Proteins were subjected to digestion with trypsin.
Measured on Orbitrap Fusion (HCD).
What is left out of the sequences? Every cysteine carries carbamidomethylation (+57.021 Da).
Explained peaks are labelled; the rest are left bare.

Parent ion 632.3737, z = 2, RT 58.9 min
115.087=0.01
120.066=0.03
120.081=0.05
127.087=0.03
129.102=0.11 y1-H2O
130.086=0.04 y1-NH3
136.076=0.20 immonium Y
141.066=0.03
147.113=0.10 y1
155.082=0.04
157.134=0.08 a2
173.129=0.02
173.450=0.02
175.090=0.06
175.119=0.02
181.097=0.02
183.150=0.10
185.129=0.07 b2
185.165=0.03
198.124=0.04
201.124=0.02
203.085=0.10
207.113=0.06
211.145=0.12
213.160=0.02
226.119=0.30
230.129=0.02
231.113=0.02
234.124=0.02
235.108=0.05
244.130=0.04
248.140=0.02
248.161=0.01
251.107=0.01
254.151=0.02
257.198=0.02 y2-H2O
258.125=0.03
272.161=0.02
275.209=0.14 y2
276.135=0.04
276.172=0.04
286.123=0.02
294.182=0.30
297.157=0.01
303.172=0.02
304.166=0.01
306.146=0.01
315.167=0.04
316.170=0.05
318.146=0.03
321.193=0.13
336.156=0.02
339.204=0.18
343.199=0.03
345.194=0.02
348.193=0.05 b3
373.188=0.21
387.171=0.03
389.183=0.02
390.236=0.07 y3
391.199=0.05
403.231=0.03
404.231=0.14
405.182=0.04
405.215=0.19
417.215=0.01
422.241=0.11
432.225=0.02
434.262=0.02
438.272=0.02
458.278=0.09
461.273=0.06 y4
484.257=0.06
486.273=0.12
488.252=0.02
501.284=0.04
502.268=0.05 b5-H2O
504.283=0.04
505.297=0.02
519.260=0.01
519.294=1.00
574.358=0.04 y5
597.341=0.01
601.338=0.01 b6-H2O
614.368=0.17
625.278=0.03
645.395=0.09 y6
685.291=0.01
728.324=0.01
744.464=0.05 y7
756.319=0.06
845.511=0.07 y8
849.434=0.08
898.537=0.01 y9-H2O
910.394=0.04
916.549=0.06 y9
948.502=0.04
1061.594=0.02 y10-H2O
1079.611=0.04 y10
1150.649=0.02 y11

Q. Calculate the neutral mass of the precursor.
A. Applying (m/z − 1.00728) × 2 yields 1262.733 Da.

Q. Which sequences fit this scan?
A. LAYATVAIADKK
Match probability: 0.90